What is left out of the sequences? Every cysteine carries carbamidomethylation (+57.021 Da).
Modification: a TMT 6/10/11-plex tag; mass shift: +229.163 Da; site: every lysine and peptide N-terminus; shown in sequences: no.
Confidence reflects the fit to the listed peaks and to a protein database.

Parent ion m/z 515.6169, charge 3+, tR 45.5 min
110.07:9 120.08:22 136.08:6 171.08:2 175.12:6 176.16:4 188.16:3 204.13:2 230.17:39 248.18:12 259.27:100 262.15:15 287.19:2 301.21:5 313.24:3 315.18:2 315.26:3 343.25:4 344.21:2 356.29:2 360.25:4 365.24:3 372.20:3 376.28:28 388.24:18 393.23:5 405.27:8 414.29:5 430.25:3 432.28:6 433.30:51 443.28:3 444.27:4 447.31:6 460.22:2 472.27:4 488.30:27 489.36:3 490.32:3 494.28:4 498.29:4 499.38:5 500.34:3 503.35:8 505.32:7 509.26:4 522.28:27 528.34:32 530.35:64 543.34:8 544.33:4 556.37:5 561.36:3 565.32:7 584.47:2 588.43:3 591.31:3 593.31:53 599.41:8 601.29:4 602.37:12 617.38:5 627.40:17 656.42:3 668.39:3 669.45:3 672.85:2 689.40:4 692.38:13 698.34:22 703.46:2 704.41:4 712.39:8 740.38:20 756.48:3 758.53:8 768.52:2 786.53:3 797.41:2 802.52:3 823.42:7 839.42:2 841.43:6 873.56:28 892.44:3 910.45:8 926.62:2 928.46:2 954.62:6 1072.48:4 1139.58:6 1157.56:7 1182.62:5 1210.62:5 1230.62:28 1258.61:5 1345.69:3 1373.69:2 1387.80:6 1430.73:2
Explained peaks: [(376.28, "y1 +K"), (433.30, "y2 +G"), (530.35, "y3 +P"), (617.38, "y4 +S"), (704.41, "y5 +S"), (393.23, "b1 +Y"), (522.28, "b2 +E"), (593.31, "b3 +A"), (740.38, "b4 +F"), (841.43, "b5 +T"), (928.46, "b6 +S"), (823.42, "b5-18"), (910.45, "b6-18"), (365.24, "a1"), (494.28, "a2"), (565.32, "a3"), (712.39, "a4"), (120.08, "immonium F"), (136.08, "immonium Y"), (230.17, "whole tag")]
Suggested sequence: YEAFTSSPGK
ID confidence: 99%
Mods: only the fixed ones
Theoretical neutral mass: 1543.8288 Da
Cleavages seen: 9 of 9
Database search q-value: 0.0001
Protein match: Uncharacterized isomerase YfhB (yfhB, O31570)
Location: 9-18
Organism: Bacillus subtilis

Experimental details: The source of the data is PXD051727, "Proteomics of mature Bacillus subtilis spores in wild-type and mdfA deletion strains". The sample was prepared from Bacillus subtilis PY79. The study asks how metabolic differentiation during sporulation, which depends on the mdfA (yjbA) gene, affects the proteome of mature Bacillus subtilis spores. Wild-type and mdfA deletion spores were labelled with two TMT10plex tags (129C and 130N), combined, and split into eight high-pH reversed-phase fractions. Conditions of this sample: strain: PY79; material: mature spores; extract: high pH reversed-phase peptide fraction; fraction: 5. The digesting enzyme was trypsin. These spectra were measured on Orbitrap Fusion.